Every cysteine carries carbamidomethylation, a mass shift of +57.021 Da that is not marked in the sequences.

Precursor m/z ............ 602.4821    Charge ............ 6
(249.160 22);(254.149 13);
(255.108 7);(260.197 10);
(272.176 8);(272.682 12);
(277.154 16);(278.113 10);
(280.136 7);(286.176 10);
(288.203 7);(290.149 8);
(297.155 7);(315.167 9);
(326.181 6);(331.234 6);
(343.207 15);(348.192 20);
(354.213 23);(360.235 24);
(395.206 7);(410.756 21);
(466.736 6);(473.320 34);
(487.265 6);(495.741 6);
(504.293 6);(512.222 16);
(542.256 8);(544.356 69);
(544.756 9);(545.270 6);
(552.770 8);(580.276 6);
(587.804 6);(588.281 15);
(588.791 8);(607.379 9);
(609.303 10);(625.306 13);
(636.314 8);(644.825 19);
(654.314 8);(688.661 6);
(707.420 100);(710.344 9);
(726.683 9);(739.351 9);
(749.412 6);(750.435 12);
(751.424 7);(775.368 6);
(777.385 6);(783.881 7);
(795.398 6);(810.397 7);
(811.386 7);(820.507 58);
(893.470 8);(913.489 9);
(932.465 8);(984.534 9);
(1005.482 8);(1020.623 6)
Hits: unidentified

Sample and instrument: Proteolysis was carried out with trypsin. Fragmentation technique: HCD.